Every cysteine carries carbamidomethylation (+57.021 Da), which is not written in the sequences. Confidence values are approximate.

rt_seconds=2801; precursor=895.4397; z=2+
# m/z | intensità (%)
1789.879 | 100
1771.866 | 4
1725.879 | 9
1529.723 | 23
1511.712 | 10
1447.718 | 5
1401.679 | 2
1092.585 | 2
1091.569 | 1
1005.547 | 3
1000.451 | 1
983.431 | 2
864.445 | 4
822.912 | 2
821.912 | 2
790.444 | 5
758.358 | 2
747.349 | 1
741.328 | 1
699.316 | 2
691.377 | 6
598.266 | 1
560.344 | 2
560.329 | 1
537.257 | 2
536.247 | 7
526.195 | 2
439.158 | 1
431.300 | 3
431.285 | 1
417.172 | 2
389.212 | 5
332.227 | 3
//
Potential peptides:
  FIQM(+15.99)YSDVVMEVGKK: 99%
PTMs: oxidation on M4
Calculated mass: 1788.8790 Da
Error: -7.9 ppm
Intensity explained: 81%
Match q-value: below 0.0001
Precursor neutral mass: 1788.865 Da
Ion assignments:
y3	332.227
b3	389.212
y4	431.300
int(QM(+15.99)YS)	526.195
b4	536.247
y5	560.344
y6	691.377
b5	699.316
y7	790.444
y14^2	821.912
b8-NH3	983.431
b8	1000.451
y10	1091.569
y12	1401.679
y13-H2O	1511.712
y13	1529.723
prec	1789.879

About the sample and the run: Proteins were cut into peptides with trypsin.